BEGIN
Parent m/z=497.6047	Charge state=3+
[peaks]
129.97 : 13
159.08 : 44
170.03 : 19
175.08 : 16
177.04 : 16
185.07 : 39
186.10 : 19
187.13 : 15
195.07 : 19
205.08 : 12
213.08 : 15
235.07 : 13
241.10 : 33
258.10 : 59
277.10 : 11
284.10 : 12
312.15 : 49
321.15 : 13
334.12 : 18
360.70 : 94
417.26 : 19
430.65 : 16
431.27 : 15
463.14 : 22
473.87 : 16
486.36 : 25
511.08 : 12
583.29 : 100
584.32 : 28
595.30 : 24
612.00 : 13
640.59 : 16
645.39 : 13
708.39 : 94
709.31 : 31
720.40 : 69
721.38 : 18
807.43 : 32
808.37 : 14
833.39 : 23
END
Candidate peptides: {"NPGFEIIHGLLDR[Label:13C(6)15N(4)]": "confident"}
Formula: C61[13C]6H105N15[15N]4O19; Precursor error: +0.4 ppm; Intensity explained: 43%; Bond coverage: 7 of 12; Source protein: Phenylalanine--tRNA ligase beta subunit (FARSB, Q9NSD9); Protein positions: 505-517; Species: Homo sapiens; Neutral mass: 1489.792 Da
Fragment matches: 583.29 = y5, 360.70 = y6++, 720.40 = y6, 185.07 = y1, 241.10 = a3 or y6+++, 584.32 = y5 M+1, 833.39 = y7, 417.26 = y7++, 195.07 = b2-NH3, 721.38 = y6 M+1, 473.87 = y8++, 640.59 = y11++, 612.00 = y10++

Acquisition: Species sampled: Homo sapiens. The experiment used Orbitrap Fusion as its mass spectrometer. Low-resolution MS/MS; allow 0.5 m/z on fragment masses.